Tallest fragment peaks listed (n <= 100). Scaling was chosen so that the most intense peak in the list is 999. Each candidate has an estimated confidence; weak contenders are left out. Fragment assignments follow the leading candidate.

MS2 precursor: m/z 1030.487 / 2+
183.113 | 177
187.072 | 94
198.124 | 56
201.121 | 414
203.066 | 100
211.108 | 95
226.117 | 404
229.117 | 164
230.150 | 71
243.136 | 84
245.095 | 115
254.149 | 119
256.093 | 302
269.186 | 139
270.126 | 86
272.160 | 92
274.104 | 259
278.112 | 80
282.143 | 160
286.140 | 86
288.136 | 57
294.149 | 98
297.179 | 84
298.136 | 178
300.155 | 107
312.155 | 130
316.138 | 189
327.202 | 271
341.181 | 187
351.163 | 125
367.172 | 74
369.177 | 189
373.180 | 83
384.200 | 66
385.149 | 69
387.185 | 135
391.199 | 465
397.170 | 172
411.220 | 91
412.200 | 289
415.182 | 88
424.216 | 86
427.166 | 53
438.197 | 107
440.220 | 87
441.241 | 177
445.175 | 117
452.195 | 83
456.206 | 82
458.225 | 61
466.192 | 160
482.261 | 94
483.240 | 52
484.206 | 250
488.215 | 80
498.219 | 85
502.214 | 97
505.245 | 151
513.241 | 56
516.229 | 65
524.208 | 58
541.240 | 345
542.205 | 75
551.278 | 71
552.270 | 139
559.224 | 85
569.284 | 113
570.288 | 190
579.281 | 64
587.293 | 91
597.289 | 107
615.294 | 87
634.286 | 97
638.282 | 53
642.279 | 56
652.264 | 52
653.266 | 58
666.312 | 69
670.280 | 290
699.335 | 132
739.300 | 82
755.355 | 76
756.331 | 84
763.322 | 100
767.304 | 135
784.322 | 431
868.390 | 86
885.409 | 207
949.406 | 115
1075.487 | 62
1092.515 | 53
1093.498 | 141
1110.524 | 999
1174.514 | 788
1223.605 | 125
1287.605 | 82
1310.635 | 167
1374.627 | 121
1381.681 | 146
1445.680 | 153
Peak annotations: {"y2": 294.149, "y3": 391.199, "y4": 505.245, "y5": 634.286, "y6": 763.322, "y7": 949.406, "y9": 1174.514, "y10": 1287.605, "y11": 1374.627, "y12": 1445.680, "b2": 229.117, "b3": 300.155, "b4": 415.182, "b5": 502.214, "b6": 615.294, "y2-CH4SO": 230.150, "y3-CH4SO": 327.202, "y4-NH3": 488.215, "y5-CH4SO": 570.288, "y6-CH4SO": 699.335, "y7-CH4SO": 885.409, "y9-CH4SO": 1110.524, "y10-CH4SO": 1223.605, "y11-CH4SO": 1310.635, "y12-CH4SO": 1381.681, "b2-H2O": 211.108, "b3-H2O": 282.143, "b4-H2O": 397.170, "b5-H2O": 484.206, "b6-H2O": 597.289, "b8-H2O": 755.355, "a2": 201.121, "a3": 272.160, "a4": 387.185, "internal ADS-H2O": 256.093, "internal ADS": 274.104, "internal VAD": 286.140, "internal PQW": 412.200, "internal PQWE": 541.240, "internal PQWEE": 670.280, "internal PQWEEN": 784.322}
Candidates:
#1 EVADSLASLPQWEENPM[Oxidation]K, near certain, 99%
PTMs: oxidation on M17
Monoisotopic mass: 2058.9568 Da
Matched intensity: 59%
Precursor neutral mass: 2058.959 Da
Residues whose order the peaks leave open: E1-V2, P10-Q11, M17-K18

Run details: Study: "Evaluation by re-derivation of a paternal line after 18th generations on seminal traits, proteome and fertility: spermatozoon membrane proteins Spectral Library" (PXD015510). Source species: Oryctolagus cuniculus cuniculus. The study asks whether 18 generations of selection for daily growth in a paternal rabbit line changed seminal traits, seminal plasma and sperm proteome, and fertility, comparing two groups re-derived from vitrified embryos. This dataset is the spectral library for spermatozoon membrane proteins, built from a pool of all membrane samples. Sample conditions: strain: paternal line R; material: spermatozoa. Enzyme: trypsin. Acquisition instrument: TripleTOF 5600.